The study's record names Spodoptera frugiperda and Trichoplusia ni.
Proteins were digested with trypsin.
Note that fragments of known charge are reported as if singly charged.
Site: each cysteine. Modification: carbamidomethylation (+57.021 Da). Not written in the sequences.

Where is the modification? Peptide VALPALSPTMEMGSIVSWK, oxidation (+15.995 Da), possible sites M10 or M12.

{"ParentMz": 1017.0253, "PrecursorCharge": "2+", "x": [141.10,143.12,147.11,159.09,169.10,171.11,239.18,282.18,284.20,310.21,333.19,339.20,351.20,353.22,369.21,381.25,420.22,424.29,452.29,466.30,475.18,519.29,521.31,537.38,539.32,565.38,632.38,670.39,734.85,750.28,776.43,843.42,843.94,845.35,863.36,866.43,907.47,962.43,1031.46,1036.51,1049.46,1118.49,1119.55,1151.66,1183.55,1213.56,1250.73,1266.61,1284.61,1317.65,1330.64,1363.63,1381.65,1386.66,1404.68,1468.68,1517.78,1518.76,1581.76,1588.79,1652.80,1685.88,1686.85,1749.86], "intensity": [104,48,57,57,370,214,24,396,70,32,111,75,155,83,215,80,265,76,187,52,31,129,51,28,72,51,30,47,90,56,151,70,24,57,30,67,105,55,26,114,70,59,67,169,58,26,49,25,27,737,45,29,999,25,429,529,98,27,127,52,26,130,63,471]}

Looking at y8+ at 907.47 and y9+ at 1036.51, the match is with M10, not with M12. Answer: M10 (VALPALSPTM[Oxidation]EMGSIVSWK).

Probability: 0.99
Peak annotations:
- 147.11: y1+
- 333.19: y2+
- 420.22: y3+
- 519.29: y4+
- 632.38: y5+
- 776.43: y7+
- 907.47: y8+
- 1036.51: y9+
- 1183.55: y10+
- 1381.65: y12+
- 1468.68: y13+
- 734.85: y13++
- 1581.76: y14+
- 1652.80: y15+
- 1749.86: y16+
- 171.11: b2+
- 284.20: b3+
- 381.25: b4+
- 452.29: b5+
- 565.38: b6+
- 1119.55: y10-CH4SO+
- 1317.65: y12-CH4SO+
- 1363.63: y12-H2O+
- 1404.68: y13-CH4SO+
- 866.43: y16-H2O++
- 143.12: a2+
- 424.29: a5+
- 537.38: a6+
- 141.10: int PA-CO
- 169.10: int PA
- 282.18: int ALP
- 353.22: int ALPA
- 369.21: int PALS
- 475.18: int PTM[Oxidation]E
- 159.09: imm(W)